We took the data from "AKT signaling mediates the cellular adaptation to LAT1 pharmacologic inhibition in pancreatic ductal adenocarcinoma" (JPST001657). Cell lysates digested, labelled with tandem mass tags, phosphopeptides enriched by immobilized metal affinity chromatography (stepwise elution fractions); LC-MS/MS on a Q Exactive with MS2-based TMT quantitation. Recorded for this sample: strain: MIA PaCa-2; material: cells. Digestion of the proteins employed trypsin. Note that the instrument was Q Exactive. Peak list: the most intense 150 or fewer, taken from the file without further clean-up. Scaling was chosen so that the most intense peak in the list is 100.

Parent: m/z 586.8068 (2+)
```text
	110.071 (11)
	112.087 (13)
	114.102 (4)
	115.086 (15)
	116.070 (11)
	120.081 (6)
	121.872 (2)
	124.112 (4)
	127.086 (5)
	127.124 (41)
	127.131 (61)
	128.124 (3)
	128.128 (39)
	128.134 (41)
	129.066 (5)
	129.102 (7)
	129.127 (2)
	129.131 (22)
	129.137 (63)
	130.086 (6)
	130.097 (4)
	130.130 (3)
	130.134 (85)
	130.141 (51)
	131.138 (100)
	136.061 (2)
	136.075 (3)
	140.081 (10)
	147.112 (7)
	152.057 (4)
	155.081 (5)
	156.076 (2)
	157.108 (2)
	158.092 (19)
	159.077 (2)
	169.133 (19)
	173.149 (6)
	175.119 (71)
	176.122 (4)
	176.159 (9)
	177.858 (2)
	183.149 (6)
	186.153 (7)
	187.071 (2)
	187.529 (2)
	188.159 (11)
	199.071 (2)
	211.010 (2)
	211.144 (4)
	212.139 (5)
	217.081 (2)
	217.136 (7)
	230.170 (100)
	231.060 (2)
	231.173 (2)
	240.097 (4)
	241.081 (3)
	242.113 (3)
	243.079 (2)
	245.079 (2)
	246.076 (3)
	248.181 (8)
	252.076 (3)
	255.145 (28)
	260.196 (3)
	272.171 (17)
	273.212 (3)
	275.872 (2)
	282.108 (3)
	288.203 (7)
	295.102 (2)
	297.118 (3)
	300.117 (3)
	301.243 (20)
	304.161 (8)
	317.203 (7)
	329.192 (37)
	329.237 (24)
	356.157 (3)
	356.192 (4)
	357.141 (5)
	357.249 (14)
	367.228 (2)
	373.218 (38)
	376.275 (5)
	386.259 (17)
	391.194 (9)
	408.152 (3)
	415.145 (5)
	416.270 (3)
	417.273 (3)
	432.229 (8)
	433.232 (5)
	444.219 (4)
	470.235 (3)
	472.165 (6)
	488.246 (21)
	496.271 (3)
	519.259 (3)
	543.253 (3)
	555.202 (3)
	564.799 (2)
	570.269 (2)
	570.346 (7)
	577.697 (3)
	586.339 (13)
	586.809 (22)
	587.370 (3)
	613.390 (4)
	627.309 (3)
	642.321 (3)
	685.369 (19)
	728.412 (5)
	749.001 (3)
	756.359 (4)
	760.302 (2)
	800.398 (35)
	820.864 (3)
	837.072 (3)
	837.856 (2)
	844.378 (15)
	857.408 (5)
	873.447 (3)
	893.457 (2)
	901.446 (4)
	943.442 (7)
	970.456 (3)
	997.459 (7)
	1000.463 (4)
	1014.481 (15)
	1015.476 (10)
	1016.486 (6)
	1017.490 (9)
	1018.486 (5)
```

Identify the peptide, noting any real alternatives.
(tmt)-VGPSDDTPR 0.99

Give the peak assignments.
112.087 imm R-17, 127.124 reporter, 127.131 reporter, 128.124 reporter, 128.128 reporter, 128.134 reporter, 129.127 reporter, 129.131 reporter, 129.137 reporter, 130.130 reporter, 130.134 reporter, 130.141 reporter, 131.138 reporter, 157.108 y1-18, 158.092 y1-17, 175.119 y1, 176.122 y1 isotope, 230.170 whole tag, 231.173 whole tag isotope, 242.113 internal GPS, 255.145 y2-17, 272.171 y2, 282.108 internal PSD-18, 300.117 internal PSD, 301.243 a1, 329.237 b1, 356.192 y3-17, 357.141 internal GPSD, 373.218 y3, 386.259 b2, 415.145 internal PSDD, 470.235 y4-18, 488.246 y4, 570.346 b4, 586.809 p^2+, 685.369 b5, 800.398 b6, 844.378 y8, 873.447 a7, 901.446 b7

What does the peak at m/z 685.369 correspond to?
The peak at m/z 685.369 is b5: the first 5 residues (VGPSD), charge 1+.